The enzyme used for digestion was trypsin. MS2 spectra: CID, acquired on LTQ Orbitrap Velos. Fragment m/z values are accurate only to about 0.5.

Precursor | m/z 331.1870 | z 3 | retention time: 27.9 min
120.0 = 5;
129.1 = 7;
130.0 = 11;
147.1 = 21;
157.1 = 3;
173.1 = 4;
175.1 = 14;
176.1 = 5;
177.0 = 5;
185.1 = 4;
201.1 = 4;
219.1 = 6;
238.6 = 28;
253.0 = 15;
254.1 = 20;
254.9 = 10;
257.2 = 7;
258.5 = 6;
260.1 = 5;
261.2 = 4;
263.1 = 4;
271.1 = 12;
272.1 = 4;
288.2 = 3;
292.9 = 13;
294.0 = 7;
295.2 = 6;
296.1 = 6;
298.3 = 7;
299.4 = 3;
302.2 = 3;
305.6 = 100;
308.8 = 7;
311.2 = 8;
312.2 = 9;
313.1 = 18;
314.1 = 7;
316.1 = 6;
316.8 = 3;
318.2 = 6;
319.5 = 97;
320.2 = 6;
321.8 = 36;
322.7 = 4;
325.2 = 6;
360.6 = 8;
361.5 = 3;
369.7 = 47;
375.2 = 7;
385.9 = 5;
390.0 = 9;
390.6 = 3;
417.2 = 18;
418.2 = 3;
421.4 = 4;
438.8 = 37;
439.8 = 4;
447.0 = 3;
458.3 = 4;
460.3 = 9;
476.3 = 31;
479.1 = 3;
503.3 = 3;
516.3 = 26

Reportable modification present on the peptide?
None.

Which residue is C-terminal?
R = arginine.

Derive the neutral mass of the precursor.
990.539 Da = 3 × (m/z − 1.00728).

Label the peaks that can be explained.
120.0: F immonium | 129.1: a1 | 175.1: y1 | 238.6: y4^2 | 254.1: b2 | 311.2: y3-H2O | 312.2: y3-NH3 | 369.7: y6^2 | 417.2: b3 | 476.3: y4 | 516.3: b4

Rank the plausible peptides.
RPYVFGPR
Assignment confidence: 0.98
Also possible: n/a

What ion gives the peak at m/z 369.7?
m/z 369.7 is y6^2: the last 6 residues (YVFGPR), charge 2+.

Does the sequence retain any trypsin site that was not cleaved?
No missed sites.